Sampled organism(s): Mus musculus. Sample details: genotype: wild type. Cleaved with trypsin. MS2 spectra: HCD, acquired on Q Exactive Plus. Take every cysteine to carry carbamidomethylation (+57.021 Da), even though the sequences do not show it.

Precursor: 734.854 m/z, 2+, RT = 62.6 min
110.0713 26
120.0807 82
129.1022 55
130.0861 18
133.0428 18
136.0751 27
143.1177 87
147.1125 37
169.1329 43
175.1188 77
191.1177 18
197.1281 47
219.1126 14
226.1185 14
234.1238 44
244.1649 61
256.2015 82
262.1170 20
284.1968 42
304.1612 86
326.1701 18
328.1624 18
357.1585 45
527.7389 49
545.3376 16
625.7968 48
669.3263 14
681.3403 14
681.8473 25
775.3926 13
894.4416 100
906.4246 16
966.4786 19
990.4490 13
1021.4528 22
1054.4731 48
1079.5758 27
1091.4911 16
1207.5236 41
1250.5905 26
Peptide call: FAPVCPQHLDER
Conf.: confident, 99%
Modified residues: only the fixed ones
Formula: C64H97N19O19S
Theoretical neutral mass: 1467.6929 Da
Precursor neutral mass: 1467.693 Da
Residues the ladder does not order: F1-A2, P3-V4, P6-Q7, H8-D10
Matched peaks:
imm(H) 110.0713
imm(F) 120.0807
imm(C(cam)) 133.0428
y1 175.1188
a2 191.1177
b2 219.1126
y2 304.1612
internal PVC 357.1585
y8++ 527.7389
y10++ 625.7968
y5 669.3263
y7 894.4416
y8 1054.4731
y10 1250.5905